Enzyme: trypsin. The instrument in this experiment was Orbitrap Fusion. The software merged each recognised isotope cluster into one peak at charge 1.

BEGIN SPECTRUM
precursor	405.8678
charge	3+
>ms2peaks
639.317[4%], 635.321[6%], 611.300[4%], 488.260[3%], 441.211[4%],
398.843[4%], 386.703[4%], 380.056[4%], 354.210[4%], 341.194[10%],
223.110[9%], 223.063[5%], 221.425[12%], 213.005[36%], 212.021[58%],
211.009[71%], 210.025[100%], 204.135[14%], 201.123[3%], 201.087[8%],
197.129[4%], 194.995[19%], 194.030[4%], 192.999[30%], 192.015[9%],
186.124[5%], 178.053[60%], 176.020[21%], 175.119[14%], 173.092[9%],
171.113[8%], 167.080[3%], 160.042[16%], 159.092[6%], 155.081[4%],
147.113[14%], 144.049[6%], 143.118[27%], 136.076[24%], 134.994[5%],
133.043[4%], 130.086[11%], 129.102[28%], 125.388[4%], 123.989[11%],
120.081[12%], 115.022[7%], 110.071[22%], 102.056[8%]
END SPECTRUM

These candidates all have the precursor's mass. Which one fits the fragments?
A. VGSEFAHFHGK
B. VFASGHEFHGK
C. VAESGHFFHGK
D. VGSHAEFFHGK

C
Matched b and y ions: 4 for A, 4 for B, 7 for C and 5 for D.

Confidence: near certain
Fragment assignments: 147.11: y1, 204.14: y2, 341.19: y3, 488.26: y4, 635.32: y5, 386.70: y6++, 171.11: b2, 129.10: y1-H2O, 130.09: y1-NH3, 186.12: y2-H2O, 143.12: a2, 102.06: imm(E), 110.07: imm(H), 120.08: imm(F)